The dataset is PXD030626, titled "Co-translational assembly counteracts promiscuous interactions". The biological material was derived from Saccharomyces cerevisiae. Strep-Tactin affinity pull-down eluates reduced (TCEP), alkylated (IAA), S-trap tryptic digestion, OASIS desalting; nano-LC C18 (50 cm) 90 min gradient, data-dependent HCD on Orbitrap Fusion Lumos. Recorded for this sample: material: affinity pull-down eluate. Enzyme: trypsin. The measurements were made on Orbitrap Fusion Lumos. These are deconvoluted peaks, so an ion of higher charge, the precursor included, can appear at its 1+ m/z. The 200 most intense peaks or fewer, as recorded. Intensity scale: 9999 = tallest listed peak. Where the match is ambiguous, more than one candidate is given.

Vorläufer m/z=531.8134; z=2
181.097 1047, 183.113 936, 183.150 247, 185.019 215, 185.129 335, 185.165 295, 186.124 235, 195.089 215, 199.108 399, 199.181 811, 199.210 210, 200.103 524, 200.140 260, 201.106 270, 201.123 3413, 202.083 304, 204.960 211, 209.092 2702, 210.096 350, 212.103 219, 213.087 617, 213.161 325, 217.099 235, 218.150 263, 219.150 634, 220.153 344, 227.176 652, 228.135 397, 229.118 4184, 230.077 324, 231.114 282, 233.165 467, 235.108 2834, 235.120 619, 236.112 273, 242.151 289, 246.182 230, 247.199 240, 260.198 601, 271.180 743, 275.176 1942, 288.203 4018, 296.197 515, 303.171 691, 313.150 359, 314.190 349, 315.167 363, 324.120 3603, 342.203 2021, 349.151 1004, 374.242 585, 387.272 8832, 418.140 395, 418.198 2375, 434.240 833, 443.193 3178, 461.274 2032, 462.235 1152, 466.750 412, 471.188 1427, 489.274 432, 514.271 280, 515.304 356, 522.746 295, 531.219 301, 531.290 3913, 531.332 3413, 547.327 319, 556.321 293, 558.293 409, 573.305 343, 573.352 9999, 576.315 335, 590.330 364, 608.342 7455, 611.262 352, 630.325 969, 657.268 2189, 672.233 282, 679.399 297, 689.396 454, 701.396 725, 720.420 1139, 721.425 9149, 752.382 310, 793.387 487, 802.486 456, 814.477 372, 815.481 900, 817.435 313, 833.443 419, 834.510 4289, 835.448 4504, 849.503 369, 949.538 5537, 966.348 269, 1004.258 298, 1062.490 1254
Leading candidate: IDILFSNIK
Confidence in the match: 99%
Also possible: n/a
Matched intensity: 33%; Backbone bonds with an ion: 7 of 8; Protein: FACT complex subunit SPT16 (SPT16, P32558)
What each peak is: 721.43 is y6+ | 608.34 is y5+ | 949.54 is y8+ | 834.51 is y7+ | 229.12 is b2+ | 201.12 is a2+ | 461.27 is y4+ | 342.20 is b3+ | 462.24 is int. LFSN | 349.15 is int. FSN | 260.20 is y2+ | 374.24 is y3+ | 489.27 is int. DILF | 590.33 is y5-H2O+ | 315.17 is int. SNI